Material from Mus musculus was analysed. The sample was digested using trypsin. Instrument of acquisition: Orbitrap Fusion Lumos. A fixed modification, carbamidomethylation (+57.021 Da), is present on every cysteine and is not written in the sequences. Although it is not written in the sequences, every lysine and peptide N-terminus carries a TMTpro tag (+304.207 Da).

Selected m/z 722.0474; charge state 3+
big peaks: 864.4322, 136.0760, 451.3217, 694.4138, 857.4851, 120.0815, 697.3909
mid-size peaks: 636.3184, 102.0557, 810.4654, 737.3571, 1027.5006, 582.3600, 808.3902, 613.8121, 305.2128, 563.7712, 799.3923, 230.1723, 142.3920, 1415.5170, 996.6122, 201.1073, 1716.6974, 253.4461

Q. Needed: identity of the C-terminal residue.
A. Lysine (K)

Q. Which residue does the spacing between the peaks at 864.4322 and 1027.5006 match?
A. Observed 163.0684, residue mass 163.0633, matched to tyrosine (Y).

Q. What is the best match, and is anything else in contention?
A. DESIDYVPMLDMK
Confidence in the match: confident

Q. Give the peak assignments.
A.
mz,ion
102.0557,imm. E
136.0760,imm. Y
451.3217,y1
582.3600,y2
636.3184,b3
697.3909,y3
810.4654,y4
864.4322,b5
1027.5006,b6

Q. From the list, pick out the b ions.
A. b3, b5 and b6.

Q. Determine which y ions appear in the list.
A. y1, y2, y3 and y4.

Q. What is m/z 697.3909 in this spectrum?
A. What appears at m/z 697.3909 is y3, namely the last 3 residues (DMK), charge 1+.